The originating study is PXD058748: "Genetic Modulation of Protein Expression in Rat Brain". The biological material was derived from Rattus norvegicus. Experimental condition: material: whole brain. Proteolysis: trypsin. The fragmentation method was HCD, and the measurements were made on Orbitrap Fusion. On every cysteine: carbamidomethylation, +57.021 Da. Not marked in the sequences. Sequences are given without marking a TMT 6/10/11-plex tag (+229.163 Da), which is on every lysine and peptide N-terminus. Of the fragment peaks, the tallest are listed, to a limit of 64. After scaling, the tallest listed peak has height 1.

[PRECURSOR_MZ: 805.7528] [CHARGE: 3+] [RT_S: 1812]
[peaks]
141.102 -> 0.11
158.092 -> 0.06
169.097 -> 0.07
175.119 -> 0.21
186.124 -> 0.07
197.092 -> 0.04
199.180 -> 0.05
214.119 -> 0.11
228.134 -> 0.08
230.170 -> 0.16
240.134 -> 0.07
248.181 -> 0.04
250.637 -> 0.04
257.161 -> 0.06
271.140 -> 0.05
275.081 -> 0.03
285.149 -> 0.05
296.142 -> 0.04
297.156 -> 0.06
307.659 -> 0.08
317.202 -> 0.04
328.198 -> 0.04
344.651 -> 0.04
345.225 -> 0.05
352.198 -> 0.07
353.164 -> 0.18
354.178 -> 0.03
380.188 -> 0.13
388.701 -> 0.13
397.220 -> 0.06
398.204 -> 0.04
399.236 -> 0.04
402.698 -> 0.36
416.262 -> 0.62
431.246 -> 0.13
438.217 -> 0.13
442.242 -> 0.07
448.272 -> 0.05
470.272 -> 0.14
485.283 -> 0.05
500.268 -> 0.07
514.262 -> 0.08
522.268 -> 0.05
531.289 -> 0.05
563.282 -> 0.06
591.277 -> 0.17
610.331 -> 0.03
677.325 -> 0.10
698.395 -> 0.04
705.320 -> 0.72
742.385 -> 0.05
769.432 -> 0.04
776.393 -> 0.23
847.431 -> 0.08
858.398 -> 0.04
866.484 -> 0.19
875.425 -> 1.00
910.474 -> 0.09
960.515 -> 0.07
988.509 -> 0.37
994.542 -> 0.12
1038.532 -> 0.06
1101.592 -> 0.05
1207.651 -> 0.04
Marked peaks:
875.425 b6
705.320 b4
416.262 y4
988.509 b7
175.119 y1
591.277 b3
230.170 cleaved tag
431.246 b2
214.119 int NV
141.102 int AP-28
677.325 a4
847.431 a6
228.134 int IN
169.097 int AP
240.134 int APA
960.515 a7
186.124 int NV-28
257.161 y2-17
158.092 y1-17
297.156 int GAPA
563.282 a3
345.225 y3
1101.592 b8
271.140 int NVG
858.398 b6-17
317.202 b1
328.198 y3-17
399.236 y4-17
275.081 int NC
Peptide matches:
1. SNCNVAIINVGAPAAGM[+15.9949]NAAVR (90%)
Molecular formula: C97[13C]4H172N31[15N]O32S2; Calculated mass: 2414.2361 Da; Precursor error: +0.2 ppm; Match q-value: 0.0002; Protein: ATP-dependent 6-phosphofructokinase, platelet type (Pfkp, P47860); Precursor neutral mass: 2414.237 Da; Stretches of unproven order: V5-A6, N9-N18, A20-V21